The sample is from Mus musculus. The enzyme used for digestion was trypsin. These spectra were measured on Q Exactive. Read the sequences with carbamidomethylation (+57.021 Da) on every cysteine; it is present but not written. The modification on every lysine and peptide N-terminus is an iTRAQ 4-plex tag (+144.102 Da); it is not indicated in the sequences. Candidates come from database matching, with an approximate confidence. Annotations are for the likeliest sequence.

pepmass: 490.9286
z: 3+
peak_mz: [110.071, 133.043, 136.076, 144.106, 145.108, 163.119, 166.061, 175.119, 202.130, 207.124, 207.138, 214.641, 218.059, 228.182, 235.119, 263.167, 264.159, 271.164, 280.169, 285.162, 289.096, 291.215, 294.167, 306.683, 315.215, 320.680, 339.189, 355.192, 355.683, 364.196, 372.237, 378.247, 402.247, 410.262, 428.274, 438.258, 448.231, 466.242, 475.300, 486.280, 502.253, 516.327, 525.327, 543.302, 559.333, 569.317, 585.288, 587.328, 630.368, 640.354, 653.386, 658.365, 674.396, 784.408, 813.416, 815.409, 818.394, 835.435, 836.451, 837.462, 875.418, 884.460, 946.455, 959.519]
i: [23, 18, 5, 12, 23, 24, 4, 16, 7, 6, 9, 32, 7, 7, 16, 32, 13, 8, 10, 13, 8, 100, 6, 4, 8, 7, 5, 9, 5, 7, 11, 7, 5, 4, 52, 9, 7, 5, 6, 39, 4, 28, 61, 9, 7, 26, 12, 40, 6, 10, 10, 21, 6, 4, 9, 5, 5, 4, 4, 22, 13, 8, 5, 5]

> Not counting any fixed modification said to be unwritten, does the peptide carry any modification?
Nope.

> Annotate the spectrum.
291.22 (y1+), 428.27 (y2+), 214.64 (y2++), 525.33 (y3+), 263.17 (y3++), 653.39 (y5+), 813.42 (y6+), 884.46 (y7+), 202.13 (b1+), 315.22 (b2+), 372.24 (b3+), 486.28 (b4+), 587.33 (b5+), 658.37 (b6+), 818.39 (b7+), 875.42 (b8+), 946.46 (b9+), 410.26 (y2-H2O+), 569.32 (b5-H2O+), 640.35 (b6-H2O+), 559.33 (a5+), 630.37 (a6+), 207.12 (int(PH-CO)), 218.06 (int(CG)), 235.12 (int(PH)), 289.10 (int(ACG)), 110.07 (imm. H), 133.04 (imm. C(cam)), 145.11 (whole tag)

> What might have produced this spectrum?
GLGNTACGAPHK
Match probability: 0.99
Also possible: nothing close

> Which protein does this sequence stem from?
Maestro heat-like repeat-containing protein family member 2B (Mroh2b, Q7M6Y6), residues 1322 to 1333.

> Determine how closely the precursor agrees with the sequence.
The calculated m/z comes out at 490.9290, for an error of -0.9 ppm.

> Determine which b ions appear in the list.
b1, b2, b3, b4, b5, b6, b7, b8 and b9.